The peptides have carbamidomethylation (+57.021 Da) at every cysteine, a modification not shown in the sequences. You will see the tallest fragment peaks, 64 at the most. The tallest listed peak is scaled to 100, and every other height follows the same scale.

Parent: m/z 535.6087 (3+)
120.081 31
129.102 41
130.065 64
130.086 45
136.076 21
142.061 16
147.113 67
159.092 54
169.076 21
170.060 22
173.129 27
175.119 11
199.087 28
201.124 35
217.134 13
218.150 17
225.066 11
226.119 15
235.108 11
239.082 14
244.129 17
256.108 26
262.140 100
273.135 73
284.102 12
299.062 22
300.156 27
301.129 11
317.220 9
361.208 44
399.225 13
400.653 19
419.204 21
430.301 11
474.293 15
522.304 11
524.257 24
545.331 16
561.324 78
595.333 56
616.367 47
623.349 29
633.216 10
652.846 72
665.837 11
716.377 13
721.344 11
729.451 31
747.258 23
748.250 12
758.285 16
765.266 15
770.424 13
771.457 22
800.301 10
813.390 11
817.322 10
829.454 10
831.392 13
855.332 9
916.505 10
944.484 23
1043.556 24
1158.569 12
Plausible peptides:
- NWDFRDPISLVDK [0.99]
Mods: none
Calculated monoisotopic mass: 1603.7995 Da
Error: +3.0 ppm
Matched intensity: 52%
Neutral mass: 1603.804 Da
Stretches of unproven order: N1-W2, F4-D6, P7-I8
Fragment matches: 147.113 y1; 262.140 y2; 361.208 y3; 474.293 y4; 561.324 y5; 771.457 y7; 595.333 y10(2+); 652.846 y11(2+); 301.129 b2; 129.102 y1-H2O; 130.086 y1-NH3; 244.129 y2-H2O; 284.102 b2-NH3; 817.322 b6-NH3; 721.344 b12-NH3(2+); 273.135 a2; 173.129 internal IS-CO; 201.124 internal IS; 419.204 internal DFR; 120.081 Imm-F; 159.092 Imm-W

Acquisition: The proteins were cleaved with trypsin. Fragmented by HCD.